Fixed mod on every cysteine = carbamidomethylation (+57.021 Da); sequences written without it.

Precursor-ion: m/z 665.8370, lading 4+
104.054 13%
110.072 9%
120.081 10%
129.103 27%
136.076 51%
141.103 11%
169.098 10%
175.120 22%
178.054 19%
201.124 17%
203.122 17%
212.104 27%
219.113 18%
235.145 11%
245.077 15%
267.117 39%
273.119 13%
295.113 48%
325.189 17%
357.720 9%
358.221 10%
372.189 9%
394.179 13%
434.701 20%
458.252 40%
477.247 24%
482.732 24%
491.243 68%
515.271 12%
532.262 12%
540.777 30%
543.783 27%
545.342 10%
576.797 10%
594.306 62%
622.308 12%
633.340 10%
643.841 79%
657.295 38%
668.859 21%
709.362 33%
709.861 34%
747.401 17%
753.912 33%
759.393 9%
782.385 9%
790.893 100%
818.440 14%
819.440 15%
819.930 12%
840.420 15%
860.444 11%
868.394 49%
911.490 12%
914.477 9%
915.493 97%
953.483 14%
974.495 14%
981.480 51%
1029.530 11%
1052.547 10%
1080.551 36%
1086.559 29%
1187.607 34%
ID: GDREQAPNLVYMVTGNPASDEIKR, 0.99
Calculated monoisotopic mass: 2659.3024 Da | Backbone bonds with an ion: 14 of 23 | Source protein: von Willebrand factor (VWF, P04275) | Protein positions: 1595-1618 | Order not fixed by the main ion series: G1-A6, P7-N8, S19-D20, E21-K23
What each peak is: 104.054 M immonium; 136.076 Y immonium; 141.103 internal AP-CO; 169.098 internal AP; 175.120 y1; 201.124 internal VT; 212.104 internal PN; 245.077 internal DE; 267.117 internal YM-CO; 273.119 internal TGN; 295.113 internal YM; 325.189 internal PNL; 372.189 internal VTGN; 394.179 internal VYM; 434.701 b8²⁺; 458.252 y8²⁺; 482.732 b9-NH3²⁺; 491.243 b9²⁺; 515.271 y9²⁺; 532.262 b10-NH3²⁺; 540.777 b10²⁺; 543.783 y10²⁺; 545.342 y4; 594.306 y11²⁺; 622.308 b11²⁺; 643.841 y12²⁺; 657.295 b6; 709.362 y13²⁺; 709.861 y13²⁺+i; 747.401 y6; 782.385 y14-NH3²⁺; 790.893 y14²⁺; 818.440 y7; 840.420 y15²⁺; 868.394 b8; 915.493 y8; 953.483 a9; 981.480 b9; 1029.530 y9; 1052.547 a10; 1080.551 b10; 1086.559 y10; 1187.607 y11

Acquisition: Sample: Homo sapiens. Conditions of this sample: strain: HUVEC; material: endothelial cell lysate immunoprecipitate; treatment: VEGF; time: 30 min; extract: control IP (mouse IgG); method: nanoLC-MS/MS Q Exactive, label-free DDA. Precursor fragmentation: HCD.